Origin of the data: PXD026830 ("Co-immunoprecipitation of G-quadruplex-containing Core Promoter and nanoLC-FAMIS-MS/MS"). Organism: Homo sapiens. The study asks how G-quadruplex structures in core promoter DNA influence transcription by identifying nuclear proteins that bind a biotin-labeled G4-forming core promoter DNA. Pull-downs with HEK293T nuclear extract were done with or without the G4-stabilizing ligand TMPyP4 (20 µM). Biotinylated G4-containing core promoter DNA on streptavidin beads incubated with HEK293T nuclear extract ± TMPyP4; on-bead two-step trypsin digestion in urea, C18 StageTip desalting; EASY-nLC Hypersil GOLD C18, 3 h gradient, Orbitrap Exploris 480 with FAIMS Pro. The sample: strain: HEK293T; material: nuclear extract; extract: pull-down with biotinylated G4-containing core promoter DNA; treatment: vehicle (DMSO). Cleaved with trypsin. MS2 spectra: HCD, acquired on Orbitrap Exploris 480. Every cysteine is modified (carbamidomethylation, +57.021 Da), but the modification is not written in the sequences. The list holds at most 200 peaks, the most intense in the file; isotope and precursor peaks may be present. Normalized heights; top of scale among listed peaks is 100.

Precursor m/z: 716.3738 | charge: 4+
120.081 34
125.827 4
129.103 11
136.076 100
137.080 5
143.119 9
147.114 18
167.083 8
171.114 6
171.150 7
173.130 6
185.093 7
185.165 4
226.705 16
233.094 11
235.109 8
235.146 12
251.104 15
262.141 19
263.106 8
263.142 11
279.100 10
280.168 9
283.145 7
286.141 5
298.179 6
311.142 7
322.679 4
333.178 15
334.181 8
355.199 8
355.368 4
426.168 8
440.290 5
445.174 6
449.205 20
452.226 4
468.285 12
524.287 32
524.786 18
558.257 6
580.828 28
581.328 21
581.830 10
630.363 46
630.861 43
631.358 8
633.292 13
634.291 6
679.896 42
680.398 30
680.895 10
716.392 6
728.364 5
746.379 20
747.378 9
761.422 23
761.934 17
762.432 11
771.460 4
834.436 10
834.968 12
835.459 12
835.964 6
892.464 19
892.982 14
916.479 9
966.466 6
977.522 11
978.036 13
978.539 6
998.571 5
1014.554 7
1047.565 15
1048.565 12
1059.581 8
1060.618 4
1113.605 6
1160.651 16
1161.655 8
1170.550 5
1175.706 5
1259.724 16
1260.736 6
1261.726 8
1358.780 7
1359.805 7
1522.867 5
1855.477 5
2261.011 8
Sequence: YDPSIGIYGLDFYVVLGRPGFSIADK
Est. probability: 99%
Formula: C136H200N30O38
Mass error: +0.7 ppm
Taxon: Homo sapiens
Observed mass: 2861.466 Da
Residues the ladder does not order: Y1-D2, P3-G6, G17-R18, P19-I23
Peaks accounted for: 120.08 = imm. F, 129.10 = y(1)-H2O, 136.08 = imm. Y, 137.08 = imm. Y isotope, 143.12 = internal-IG-CO, 147.11 = y(1), 167.08 = internal-PS-H2O, 171.11 = internal-IG, 185.09 = internal-PS, 235.11 = internal-FS, 235.15 = internal-YV-CO, 251.10 = a(2), 262.14 = y(2), 263.11 = internal-DF, 263.14 = internal-YV, 279.10 = b(2), 280.17 = internal-PSI-H2O, 283.15 = internal-FY-CO, 286.14 = internal-GLD, 298.18 = internal-PSI, 311.14 = internal-FY, 333.18 = y(3), 334.18 = y(3) isotope, 355.20 = internal-PSIG, 426.17 = internal-DFY, 445.17 = b(4)-H2O, 449.21 = internal-YGLD, 468.29 = internal-PSIGI, 524.29 = y(10)++, 524.79 = y(10)++ isotope, 558.26 = b(5)-H2O, 580.83 = y(11)++, 581.33 = y(11)++ isotope, 581.83 = y(11)++ 2nd isotope, 630.36 = y(12)++, 630.86 = y(12)++ isotope, 631.36 = y(12)++ 2nd isotope, 633.29 = b(6), 634.29 = b(6) isotope, 679.90 = y(13)++, 680.40 = y(13)++ isotope, 680.90 = y(13)++ 2nd isotope, 728.36 = b(7)-H2O, 746.38 = b(7), 747.38 = b(7) isotope, 761.42 = y(14)++, 834.44 = y(8), 834.97 = y(15)++, 892.46 = y(16)++, 966.47 = b(9), 977.52 = y(18)++, 1047.57 = y(10), 1048.57 = y(10) isotope, 1160.65 = y(11), 1161.66 = y(11) isotope, 1259.72 = y(12), 1260.74 = y(12) isotope, 1358.78 = y(13)